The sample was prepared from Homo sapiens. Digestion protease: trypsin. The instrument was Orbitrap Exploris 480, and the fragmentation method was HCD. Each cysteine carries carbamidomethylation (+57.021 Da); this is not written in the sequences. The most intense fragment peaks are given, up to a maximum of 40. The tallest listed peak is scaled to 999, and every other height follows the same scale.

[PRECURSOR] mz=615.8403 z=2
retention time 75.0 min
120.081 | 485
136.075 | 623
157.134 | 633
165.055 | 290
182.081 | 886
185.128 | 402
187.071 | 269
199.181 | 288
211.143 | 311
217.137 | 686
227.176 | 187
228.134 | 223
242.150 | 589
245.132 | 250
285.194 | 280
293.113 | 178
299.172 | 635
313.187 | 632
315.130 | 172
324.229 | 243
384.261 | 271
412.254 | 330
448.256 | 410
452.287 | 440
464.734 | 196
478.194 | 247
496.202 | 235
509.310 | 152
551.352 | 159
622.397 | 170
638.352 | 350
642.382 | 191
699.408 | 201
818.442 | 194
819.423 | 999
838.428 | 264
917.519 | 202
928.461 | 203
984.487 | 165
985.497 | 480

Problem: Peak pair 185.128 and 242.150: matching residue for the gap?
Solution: The match is glycine (G): gap 57.022, residue mass 57.021.

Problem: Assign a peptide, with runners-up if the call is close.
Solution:
* AIGAVPLIQGEY	confident

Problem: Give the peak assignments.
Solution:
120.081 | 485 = ?
136.075 | 623 = immonium Y
157.134 | 633 = a(2)
165.055 | 290 = ?
182.081 | 886 = y(1)
185.128 | 402 = b(2)
187.071 | 269 = internal GE
199.181 | 288 = internal LI-28
211.143 | 311 = internal PL
217.137 | 686 = ?
227.176 | 187 = internal LI
228.134 | 223 = internal GAV
242.150 | 589 = b(3)
245.132 | 250 = ?
285.194 | 280 = a(4)
293.113 | 178 = y(2)-18
299.172 | 635 = internal IQG
313.187 | 632 = b(4)
315.130 | 172 = internal QGE
324.229 | 243 = internal PLI
384.261 | 271 = a(5)
412.254 | 330 = b(5)
448.256 | 410 = ?
452.287 | 440 = internal PLIQ
464.734 | 196 = ?
478.194 | 247 = y(4)-18
496.202 | 235 = y(4)
509.310 | 152 = b(6)
551.352 | 159 = ?
622.397 | 170 = b(7)
638.352 | 350 = internal PLIQGE
642.382 | 191 = ?
699.408 | 201 = ?
818.442 | 194 = ?
819.423 | 999 = y(7)
838.428 | 264 = ?
917.519 | 202 = ?
928.461 | 203 = ?
984.487 | 165 = ?
985.497 | 480 = ?

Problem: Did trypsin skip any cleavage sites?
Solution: None.

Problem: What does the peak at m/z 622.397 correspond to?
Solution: m/z 622.397 is assigned as b(7), that is, the first 7 residues (AIGAVPL), charge 1+.

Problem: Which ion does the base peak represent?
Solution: The ion at m/z 819.423 is y(7), corresponding to the last 7 residues (PLIQGEY), charge 1+.

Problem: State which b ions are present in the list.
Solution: b2, b3, b4, b5, b6 and b7.